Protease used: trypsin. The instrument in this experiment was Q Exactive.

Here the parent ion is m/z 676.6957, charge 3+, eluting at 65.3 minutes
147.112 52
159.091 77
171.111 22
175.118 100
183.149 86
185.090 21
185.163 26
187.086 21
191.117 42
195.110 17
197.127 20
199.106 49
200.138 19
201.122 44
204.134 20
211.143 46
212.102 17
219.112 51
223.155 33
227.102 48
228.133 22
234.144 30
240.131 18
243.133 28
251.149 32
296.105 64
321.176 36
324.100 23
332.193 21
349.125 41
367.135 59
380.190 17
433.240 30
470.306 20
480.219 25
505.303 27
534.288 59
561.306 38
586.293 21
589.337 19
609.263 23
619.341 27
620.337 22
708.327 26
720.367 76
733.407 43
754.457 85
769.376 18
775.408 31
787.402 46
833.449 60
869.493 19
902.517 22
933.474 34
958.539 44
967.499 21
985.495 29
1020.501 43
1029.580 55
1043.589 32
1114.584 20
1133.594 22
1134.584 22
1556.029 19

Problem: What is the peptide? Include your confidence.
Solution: KTTVMPEPTPILWTTGAGK (confidence 99%)

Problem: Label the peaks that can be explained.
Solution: y1 +K 147.112, y2 +G 204.134, y4 +GA 332.193, y5 +T 433.240, y6 +T 534.288, y7 +W 720.367, y8 +L 833.449, y10 +PI 1043.589, b5 561.306, b7 +PE 787.402, b9 +PT 985.495, b9-18 967.499, imm(W) 159.091

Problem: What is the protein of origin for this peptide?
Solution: LCCL domain-containing protein (NITMOv2_4098, A0A0K2GHQ8), residues 43 to 61.

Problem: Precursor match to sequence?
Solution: Calculated m/z 676.6993 implies an error of -5.4 ppm.